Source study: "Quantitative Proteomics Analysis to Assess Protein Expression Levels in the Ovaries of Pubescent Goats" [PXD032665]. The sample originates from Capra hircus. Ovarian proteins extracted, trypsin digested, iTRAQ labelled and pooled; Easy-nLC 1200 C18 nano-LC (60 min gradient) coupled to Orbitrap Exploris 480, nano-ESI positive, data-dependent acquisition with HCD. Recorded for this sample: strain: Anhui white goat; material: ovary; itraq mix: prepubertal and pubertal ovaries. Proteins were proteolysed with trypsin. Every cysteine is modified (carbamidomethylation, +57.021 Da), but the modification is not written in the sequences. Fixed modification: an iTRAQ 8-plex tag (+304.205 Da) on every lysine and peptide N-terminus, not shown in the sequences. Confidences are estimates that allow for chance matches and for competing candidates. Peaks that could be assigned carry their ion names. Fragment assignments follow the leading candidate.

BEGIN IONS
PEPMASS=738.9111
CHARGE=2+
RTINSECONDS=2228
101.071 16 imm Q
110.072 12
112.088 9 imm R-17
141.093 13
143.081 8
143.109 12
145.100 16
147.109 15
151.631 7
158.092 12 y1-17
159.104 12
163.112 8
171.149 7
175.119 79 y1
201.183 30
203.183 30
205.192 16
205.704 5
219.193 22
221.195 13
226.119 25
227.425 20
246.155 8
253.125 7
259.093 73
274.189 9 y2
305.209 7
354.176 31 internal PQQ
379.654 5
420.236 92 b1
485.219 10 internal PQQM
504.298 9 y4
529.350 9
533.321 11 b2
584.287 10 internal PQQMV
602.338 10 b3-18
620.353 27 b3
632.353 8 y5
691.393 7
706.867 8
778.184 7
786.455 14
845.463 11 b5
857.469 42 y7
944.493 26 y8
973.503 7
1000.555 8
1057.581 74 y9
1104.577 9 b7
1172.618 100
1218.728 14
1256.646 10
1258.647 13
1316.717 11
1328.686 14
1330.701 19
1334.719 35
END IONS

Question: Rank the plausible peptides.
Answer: DLSPQQMVVR (very strong, 99%)

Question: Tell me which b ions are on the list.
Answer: b1, b2, b3, b5 and b7.